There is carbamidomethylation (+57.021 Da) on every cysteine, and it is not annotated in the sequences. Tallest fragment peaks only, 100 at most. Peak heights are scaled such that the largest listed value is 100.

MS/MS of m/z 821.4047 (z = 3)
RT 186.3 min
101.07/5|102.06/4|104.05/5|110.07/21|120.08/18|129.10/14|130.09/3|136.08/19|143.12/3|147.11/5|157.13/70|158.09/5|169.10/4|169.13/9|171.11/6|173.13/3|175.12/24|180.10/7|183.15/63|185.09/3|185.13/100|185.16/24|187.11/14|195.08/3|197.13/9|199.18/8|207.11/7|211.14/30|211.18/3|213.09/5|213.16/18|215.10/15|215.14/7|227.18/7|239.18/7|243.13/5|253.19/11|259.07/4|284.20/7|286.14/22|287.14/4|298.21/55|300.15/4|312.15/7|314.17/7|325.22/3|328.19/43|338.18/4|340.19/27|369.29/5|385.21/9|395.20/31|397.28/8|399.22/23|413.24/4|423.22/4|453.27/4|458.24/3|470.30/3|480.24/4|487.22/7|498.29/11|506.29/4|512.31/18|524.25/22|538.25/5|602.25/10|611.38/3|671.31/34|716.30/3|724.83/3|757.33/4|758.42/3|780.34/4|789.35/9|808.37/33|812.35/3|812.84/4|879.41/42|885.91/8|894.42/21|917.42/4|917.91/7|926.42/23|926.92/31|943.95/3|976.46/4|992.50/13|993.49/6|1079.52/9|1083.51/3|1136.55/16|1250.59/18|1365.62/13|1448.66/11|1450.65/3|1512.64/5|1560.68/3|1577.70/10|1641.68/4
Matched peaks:
y1 +R: 175.12
y2 +Y: 338.18
y3 +G: 395.20
y4 +E: 524.25
y5 +F: 671.31
y6 +H: 808.37
y7 +A: 879.41
y8 +I: 992.50
y9 +S: 1079.52
y10 +G: 1136.55
y11 +N: 1250.59
y12 +D: 1365.62
y13 +M(ox): 1512.64
y14 +E: 1641.68
y16^2+ +PI: 926.42
b2 +AL: 185.13
b3 +I: 298.21
b4 +V: 397.28
b5 +D: 512.31
b6 +V: 611.38
y1-NH3: 158.09
y13-CH4SO: 1448.66
y14-CH4SO: 1577.70
y14-H2O^2+: 812.35
y14-NH3^2+: 812.84
y16-CH4SO^2+: 894.42
y16-H2O^2+: 917.42
y16-NH3^2+: 917.91
a2: 157.13
a4: 369.29
internal VP-CO: 169.13
internal PI-CO: 183.15
internal IV-CO: 185.16
internal VD-CO: 187.11
internal VP: 197.13
internal LI-CO: 199.18
internal PI: 211.14
internal IV: 213.16
internal VD: 215.10
internal IE-CO: 215.14
internal LI: 227.18
internal IE: 243.13
internal DVP: 312.15
internal VDV: 314.17
internal IVD: 328.19
internal PIE: 340.19
internal PIEM(ox): 487.22
internal PIEM(ox)D: 602.25
imm. E: 102.06
imm. M: 104.05
imm. H: 110.07
imm. F: 120.08
imm. Y: 136.08
y16^2+ isotope: 926.92
Rank 1: ALIVDVPIEM(ox)DNGSIAHFEGYR
How sure: 0.99
Chemical formula: C109H168N28O35S; Precursor mass error: -1.0 ppm; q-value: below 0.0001; Organism: Bordetella bronchiseptica; Stretches of unproven order: A1-L2, P7-I8

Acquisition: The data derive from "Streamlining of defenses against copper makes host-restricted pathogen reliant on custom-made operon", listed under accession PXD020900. Sample source (organism): Bordetella bronchiseptica. Protein digestion was performed with trypsin. Note that the instrument was Q Exactive.